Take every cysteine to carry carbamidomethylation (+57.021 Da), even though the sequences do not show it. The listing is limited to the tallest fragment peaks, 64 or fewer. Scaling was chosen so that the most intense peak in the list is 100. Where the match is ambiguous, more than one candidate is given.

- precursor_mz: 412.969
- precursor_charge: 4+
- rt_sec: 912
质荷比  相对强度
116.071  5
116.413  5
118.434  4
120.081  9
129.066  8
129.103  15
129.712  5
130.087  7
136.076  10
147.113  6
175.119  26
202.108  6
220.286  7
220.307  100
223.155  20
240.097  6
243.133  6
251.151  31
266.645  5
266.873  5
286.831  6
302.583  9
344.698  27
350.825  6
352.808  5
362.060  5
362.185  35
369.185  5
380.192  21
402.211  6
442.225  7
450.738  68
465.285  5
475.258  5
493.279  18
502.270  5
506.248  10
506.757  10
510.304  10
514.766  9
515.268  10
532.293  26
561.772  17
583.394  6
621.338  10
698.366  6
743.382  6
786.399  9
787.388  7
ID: HIELQQPDRPPYR
Probability correct: 0.99
Other possibilities: none
Elemental formula: C73H113N23O21
Explained intensity: 57%
Cleavages seen: 9 of 12
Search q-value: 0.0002
Species: Toxoplasma gondii
Stretches of unproven order: H1-I2, P10-Y12
Peaks accounted for: Y immonium at 136.076 | y1 at 175.119 | a2 at 223.155 | int IE at 243.133 | b2 at 251.151 | y4 2+ at 266.645 | y5 2+ at 344.698 | b3-H2O at 362.185 | int PDR at 369.185 | b3 at 380.192 | y6 2+ at 402.211 | y7-NH3 2+ at 442.225 | y7 2+ at 450.738 | a4 at 465.285 | b4-H2O at 475.258 | b4 at 493.279 | y8-NH3 2+ at 506.248 | y8 2+ at 514.766 | y4-NH3 at 515.268 | y4 at 532.293 | b5 at 621.338 | y6-NH3 at 786.399

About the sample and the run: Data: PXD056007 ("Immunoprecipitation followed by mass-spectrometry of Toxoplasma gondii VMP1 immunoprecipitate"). Source species: Toxoplasma gondii RH. Sample conditions: strain: RH TIR1; material: tachyzoites grown in human foreskin fibroblasts; genotype: VMP1 auxin-inducible degron, HA-tagged; treatment: no auxin (IAA); time: 48 h post-infection; extract: anti-HA immunoprecipitate. Peptides were produced with trypsin as the protease. Measured on Q Exactive HF (HCD).